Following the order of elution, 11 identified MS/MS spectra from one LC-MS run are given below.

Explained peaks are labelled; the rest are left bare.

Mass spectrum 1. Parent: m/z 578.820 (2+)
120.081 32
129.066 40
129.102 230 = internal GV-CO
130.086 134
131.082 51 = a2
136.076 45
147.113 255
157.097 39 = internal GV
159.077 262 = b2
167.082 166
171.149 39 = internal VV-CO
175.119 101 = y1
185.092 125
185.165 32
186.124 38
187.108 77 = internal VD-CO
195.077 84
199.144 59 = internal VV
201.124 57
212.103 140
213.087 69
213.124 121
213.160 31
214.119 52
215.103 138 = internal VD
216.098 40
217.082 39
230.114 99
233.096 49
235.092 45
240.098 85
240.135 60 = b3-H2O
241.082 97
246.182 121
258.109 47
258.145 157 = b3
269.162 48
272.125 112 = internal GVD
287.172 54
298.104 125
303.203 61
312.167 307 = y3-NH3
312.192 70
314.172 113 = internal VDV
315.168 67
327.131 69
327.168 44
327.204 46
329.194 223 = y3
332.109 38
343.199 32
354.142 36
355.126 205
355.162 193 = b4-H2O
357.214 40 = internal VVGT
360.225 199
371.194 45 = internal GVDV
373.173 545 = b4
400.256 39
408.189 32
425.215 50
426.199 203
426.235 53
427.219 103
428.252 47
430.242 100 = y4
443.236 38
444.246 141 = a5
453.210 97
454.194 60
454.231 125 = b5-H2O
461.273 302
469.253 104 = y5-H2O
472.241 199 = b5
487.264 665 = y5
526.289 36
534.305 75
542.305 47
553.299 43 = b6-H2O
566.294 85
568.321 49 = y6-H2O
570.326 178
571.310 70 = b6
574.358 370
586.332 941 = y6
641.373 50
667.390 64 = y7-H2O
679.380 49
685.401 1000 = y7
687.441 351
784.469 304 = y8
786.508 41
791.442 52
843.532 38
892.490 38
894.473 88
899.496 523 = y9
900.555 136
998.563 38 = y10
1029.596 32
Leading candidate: TGVDVVVGTPGR [near certain, 99%]
Calculated monoisotopic mass: 1155.6248 Da | Share of listed intensity explained: 55%
Probably mixed in: QEGGVILTGGVK (2+), giving y1 147.113, y2 246.182, b2 258.109, y3 303.203, y4 360.225, y5 461.273, y6 574.358, y7 687.441, y8 786.508, y9 843.532, y10 900.555, y11 1029.596

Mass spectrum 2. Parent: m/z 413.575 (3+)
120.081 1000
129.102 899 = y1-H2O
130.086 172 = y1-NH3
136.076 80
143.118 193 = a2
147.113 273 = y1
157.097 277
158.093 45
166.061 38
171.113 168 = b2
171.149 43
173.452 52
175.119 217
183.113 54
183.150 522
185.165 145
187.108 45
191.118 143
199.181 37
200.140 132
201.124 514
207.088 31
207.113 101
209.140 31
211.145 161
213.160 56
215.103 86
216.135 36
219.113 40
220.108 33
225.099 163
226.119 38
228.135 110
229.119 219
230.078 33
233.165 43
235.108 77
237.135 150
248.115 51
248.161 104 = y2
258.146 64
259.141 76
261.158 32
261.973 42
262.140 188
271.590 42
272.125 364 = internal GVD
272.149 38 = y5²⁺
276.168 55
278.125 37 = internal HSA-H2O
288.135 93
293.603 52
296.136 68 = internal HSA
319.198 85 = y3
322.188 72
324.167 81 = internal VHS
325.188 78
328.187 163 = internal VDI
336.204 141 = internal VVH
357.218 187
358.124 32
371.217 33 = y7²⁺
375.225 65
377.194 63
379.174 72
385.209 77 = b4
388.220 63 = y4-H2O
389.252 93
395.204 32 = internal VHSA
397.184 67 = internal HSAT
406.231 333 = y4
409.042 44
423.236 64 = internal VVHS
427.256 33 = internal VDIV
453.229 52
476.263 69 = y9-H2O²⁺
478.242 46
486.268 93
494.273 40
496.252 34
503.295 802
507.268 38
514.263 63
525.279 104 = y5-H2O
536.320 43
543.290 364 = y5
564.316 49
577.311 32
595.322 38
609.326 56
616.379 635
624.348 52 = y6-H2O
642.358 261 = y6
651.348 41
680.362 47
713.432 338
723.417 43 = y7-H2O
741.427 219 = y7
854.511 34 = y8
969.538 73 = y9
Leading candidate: LGVDIVVHSATK [near certain, 99%]
Calculated monoisotopic mass: 1237.7030 Da | Share of listed intensity explained: 35%
Probably mixed in: LPINITR (2+), giving y1 175.119, b2 211.145, y2 276.168, y3 389.252, y4 503.295, y5 616.379, y6 713.432

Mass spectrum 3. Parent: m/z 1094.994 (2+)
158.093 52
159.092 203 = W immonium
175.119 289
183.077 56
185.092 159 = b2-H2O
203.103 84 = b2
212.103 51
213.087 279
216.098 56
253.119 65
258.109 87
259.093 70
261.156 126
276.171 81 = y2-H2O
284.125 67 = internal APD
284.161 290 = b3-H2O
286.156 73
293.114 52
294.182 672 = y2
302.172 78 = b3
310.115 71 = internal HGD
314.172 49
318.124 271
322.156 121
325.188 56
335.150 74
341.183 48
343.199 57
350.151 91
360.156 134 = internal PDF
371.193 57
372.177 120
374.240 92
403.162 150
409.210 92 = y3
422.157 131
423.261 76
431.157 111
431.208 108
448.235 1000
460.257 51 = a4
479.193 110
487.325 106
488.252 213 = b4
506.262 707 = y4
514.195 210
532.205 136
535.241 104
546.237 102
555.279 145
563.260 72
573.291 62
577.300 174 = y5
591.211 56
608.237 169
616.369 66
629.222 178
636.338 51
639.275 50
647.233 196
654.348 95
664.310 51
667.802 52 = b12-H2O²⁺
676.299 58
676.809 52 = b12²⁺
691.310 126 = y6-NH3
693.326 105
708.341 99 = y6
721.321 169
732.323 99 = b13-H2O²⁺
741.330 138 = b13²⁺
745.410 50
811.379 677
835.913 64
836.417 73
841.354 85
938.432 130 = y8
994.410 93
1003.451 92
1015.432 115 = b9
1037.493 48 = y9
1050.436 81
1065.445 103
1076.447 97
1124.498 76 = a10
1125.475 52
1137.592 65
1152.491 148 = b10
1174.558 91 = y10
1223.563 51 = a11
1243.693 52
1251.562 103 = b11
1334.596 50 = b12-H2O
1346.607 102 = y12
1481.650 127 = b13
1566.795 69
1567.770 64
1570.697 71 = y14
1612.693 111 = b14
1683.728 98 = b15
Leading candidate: TTVWMSHGDHVTEMAPDFK [near certain, 99%]
Calculated monoisotopic mass: 2187.9718 Da | Share of listed intensity explained: 39%

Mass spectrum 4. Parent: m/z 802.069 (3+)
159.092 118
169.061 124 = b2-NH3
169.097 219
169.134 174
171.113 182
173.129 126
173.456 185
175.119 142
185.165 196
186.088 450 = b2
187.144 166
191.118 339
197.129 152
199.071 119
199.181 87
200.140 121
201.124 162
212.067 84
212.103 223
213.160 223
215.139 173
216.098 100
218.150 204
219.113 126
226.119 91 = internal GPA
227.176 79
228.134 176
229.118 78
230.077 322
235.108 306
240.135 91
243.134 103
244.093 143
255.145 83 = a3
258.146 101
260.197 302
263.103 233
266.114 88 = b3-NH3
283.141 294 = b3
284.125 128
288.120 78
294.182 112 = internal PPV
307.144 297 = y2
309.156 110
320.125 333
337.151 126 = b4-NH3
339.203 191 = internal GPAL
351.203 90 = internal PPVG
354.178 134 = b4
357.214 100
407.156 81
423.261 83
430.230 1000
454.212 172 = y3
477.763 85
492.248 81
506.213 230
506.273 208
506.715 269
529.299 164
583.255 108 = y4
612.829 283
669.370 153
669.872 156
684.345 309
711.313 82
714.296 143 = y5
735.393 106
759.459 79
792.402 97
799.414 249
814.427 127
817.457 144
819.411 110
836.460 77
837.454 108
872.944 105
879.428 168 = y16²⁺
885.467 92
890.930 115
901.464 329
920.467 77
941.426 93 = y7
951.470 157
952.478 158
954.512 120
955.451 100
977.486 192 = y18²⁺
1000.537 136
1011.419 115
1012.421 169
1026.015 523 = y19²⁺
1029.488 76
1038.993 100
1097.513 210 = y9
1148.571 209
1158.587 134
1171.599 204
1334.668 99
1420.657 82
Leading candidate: ANPAPPVGPALGQHGVNIMEFC(cam)K [near certain, 99%]
Calculated monoisotopic mass: 2403.1828 Da | Share of listed intensity explained: 22%

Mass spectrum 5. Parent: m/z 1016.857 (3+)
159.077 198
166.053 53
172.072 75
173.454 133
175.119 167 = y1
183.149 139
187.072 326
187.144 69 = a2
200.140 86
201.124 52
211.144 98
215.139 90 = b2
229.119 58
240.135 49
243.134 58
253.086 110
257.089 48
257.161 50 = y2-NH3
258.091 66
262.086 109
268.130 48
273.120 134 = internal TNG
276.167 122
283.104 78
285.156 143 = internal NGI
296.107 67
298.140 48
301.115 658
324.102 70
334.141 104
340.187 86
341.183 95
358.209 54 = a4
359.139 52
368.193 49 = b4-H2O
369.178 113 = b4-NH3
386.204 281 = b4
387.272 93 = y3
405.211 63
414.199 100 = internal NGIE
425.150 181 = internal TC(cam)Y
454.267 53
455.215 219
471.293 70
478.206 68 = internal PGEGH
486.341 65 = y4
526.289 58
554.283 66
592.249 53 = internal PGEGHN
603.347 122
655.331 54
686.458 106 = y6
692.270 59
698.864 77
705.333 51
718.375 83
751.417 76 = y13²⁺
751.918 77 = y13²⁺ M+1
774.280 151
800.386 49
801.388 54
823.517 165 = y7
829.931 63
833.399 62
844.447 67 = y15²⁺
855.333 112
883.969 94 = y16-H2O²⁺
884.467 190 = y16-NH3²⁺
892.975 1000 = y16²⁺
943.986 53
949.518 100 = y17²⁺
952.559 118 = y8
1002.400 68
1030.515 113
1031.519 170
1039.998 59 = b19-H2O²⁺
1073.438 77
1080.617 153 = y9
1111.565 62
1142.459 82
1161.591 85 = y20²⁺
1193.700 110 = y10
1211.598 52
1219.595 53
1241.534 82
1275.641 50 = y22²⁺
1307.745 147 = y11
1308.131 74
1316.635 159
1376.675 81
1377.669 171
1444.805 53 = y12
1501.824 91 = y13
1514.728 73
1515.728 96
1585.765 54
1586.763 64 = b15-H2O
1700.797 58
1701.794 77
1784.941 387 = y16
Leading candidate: LTNGIEVTC(cam)YIPGEGHNLQEHSIVLVR [near certain, 99%]
Calculated monoisotopic mass: 3047.5499 Da | Share of listed intensity explained: 44%

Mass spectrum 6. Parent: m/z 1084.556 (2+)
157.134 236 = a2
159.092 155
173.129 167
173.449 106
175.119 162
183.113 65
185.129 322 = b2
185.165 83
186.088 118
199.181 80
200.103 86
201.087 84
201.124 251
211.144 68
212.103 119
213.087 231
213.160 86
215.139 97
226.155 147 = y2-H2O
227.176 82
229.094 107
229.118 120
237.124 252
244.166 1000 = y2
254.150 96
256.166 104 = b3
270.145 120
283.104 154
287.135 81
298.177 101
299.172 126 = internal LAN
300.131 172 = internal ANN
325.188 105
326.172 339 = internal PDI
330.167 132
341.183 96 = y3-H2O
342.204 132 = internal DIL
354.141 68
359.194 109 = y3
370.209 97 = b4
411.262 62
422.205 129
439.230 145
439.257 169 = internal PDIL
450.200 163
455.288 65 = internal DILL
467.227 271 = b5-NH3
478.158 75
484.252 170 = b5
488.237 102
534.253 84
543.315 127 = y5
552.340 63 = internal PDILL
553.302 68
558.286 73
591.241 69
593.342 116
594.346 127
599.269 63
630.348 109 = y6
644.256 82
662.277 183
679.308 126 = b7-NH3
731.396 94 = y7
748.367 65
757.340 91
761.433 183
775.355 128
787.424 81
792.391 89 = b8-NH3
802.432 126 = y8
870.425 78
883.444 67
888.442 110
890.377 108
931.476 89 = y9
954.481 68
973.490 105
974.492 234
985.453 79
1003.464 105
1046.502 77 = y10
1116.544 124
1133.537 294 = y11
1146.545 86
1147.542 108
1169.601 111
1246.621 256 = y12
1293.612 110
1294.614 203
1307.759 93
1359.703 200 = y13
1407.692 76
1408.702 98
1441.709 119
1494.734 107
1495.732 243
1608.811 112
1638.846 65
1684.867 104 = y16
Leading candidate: ALANNPDILLSDEATSALDPK [near certain, 99%]
Calculated monoisotopic mass: 2167.1008 Da | Share of listed intensity explained: 40%

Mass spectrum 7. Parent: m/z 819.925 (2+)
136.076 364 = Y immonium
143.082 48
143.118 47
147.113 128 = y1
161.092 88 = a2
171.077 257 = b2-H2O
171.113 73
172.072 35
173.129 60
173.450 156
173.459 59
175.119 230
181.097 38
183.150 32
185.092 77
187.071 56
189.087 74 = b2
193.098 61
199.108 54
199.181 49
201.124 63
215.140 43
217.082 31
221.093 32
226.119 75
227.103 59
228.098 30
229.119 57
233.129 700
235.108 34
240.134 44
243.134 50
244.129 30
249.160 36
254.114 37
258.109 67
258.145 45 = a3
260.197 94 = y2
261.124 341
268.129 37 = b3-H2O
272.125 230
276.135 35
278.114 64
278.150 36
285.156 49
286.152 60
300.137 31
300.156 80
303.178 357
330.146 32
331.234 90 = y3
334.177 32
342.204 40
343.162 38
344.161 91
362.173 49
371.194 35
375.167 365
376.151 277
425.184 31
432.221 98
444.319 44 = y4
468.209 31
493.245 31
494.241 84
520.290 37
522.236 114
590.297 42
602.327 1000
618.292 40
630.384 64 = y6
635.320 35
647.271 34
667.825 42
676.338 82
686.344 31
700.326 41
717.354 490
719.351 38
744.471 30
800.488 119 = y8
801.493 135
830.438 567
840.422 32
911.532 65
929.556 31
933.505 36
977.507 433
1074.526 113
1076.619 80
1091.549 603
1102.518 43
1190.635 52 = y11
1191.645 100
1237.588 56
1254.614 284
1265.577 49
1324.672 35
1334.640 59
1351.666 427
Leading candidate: TSPYDFQGLGEIALK [very likely, 90%]
Calculated monoisotopic mass: 1637.8301 Da | Share of listed intensity explained: 13%
Probably mixed in: STTPYNFLDGLEQR (2+), giving y1 175.119, y2 303.178, y3 432.221, y5 602.327, y6 717.354, y7 830.438, y8 977.507, y9 1091.549, y10 1254.614, y11 1351.666

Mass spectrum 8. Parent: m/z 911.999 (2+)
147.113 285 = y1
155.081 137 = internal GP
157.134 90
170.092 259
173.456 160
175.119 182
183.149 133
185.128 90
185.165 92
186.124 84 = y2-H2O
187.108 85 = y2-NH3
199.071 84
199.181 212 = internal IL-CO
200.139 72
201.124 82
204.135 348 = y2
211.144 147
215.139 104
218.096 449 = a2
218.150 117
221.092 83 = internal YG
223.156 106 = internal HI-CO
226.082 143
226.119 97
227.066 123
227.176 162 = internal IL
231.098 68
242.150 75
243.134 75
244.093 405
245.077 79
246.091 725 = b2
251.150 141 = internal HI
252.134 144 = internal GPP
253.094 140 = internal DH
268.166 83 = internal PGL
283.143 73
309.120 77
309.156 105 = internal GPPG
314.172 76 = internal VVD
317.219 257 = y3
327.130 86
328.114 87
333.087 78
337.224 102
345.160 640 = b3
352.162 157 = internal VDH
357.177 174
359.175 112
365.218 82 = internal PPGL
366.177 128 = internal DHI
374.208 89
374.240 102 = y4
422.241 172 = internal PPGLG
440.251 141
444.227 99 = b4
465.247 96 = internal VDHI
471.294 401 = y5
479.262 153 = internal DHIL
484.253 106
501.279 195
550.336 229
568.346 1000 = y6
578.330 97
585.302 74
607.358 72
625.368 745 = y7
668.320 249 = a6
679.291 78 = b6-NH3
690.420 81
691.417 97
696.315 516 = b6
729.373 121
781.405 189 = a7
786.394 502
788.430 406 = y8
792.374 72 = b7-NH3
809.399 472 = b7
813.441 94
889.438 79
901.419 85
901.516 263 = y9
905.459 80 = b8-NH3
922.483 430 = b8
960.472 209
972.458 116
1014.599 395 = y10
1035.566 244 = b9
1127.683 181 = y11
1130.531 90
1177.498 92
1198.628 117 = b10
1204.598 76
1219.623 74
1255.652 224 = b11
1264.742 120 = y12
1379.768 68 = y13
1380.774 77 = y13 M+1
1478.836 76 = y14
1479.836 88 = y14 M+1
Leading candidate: NMVVDHILLYGPPGLGK [near certain, 99%]
Calculated monoisotopic mass: 1821.9811 Da | Share of listed intensity explained: 65%

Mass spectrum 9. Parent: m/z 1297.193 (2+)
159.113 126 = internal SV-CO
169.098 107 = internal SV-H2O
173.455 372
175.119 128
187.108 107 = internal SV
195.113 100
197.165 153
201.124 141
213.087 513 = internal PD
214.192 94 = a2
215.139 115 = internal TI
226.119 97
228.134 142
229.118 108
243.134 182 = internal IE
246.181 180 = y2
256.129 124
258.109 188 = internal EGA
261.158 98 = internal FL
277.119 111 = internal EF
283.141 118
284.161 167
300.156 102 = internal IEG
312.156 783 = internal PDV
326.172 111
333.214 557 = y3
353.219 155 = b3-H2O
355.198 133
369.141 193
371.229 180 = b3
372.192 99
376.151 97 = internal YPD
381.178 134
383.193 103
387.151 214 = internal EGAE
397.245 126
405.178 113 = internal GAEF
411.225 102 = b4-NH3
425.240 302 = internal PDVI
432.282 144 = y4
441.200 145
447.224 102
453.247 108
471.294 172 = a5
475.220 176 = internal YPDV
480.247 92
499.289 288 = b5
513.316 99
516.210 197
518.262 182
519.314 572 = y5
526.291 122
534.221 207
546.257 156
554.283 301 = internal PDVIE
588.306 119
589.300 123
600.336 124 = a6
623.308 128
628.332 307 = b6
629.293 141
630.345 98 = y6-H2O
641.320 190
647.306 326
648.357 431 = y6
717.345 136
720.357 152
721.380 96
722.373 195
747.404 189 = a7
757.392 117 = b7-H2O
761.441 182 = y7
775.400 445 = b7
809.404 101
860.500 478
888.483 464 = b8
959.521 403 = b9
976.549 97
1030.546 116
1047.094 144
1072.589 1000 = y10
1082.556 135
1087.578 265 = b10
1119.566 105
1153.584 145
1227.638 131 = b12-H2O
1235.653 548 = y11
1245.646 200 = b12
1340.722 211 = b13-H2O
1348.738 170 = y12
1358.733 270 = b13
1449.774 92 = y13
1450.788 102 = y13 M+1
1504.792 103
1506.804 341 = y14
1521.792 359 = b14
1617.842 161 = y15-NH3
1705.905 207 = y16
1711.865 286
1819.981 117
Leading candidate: KIEGAEFLAQGTIYPDVIESVSVK [near certain, 99%]
Calculated monoisotopic mass: 2592.3687 Da | Share of listed intensity explained: 64%

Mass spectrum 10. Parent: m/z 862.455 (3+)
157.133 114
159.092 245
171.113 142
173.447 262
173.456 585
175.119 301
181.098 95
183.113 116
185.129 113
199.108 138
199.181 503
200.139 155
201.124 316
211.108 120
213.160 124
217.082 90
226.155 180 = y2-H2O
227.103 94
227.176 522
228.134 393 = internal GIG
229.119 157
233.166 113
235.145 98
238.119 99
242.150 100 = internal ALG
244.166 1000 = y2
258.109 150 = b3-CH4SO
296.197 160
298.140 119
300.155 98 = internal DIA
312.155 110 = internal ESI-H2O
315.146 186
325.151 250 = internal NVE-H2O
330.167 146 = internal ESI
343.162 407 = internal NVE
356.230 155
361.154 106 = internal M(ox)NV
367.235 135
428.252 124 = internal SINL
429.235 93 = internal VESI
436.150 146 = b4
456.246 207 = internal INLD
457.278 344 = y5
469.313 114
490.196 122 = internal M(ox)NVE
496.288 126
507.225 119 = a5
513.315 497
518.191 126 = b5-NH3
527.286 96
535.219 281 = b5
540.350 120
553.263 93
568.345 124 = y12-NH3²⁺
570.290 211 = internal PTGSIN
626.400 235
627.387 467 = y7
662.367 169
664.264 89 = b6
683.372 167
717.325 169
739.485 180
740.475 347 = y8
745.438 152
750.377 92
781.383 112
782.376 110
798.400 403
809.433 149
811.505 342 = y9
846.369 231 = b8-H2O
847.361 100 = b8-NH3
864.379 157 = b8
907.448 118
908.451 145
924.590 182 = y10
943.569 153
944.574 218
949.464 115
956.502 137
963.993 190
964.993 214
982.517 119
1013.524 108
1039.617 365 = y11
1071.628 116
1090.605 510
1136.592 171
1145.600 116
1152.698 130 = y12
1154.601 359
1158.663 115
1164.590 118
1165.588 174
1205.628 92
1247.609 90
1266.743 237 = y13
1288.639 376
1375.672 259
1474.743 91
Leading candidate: SSM(ox)NVESIPTGSINLDIALGIGGVPK [near certain, 99%]
Calculated monoisotopic mass: 2584.3418 Da | Share of listed intensity explained: 38%

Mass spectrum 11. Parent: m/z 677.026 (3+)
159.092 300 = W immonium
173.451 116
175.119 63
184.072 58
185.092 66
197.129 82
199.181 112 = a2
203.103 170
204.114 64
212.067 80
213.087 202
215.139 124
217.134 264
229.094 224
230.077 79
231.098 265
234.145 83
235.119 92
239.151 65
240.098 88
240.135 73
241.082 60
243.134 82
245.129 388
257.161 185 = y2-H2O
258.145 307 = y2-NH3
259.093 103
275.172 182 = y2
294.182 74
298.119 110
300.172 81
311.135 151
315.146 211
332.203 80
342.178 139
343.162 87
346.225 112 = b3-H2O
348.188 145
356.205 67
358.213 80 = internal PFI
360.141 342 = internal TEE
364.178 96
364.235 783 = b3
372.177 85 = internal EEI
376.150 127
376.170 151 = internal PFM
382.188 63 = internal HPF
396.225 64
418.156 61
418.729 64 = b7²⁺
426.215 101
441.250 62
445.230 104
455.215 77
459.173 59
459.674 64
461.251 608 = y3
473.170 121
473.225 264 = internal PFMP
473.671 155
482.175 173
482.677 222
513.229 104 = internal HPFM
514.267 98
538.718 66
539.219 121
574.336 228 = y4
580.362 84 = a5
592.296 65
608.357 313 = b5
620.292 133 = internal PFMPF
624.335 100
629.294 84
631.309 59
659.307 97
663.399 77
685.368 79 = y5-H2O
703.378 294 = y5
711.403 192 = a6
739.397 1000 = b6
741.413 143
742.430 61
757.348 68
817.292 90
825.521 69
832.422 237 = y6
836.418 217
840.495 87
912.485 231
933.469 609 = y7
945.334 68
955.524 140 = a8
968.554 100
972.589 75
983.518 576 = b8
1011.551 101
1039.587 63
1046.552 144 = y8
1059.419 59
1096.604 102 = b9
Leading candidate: LLHPFMPFITEEIWQK [near certain, 99%]
Calculated monoisotopic mass: 2028.0543 Da | Share of listed intensity explained: 50%

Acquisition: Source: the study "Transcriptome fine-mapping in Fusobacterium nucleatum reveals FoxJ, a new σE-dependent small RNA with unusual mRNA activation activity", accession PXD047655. In terms of species, the sample is from Fusobacterium nucleatum subsp. nucleatum ATCC 23726. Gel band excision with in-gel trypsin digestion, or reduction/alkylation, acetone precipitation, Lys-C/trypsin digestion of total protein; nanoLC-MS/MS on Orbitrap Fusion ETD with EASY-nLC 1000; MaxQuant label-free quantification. Sample conditions: strain: ATCC 23726; material: cells; genome: NZ_CP028109.1. The digestion used trypsin. MS/MS on Orbitrap Fusion, fragmentation by HCD.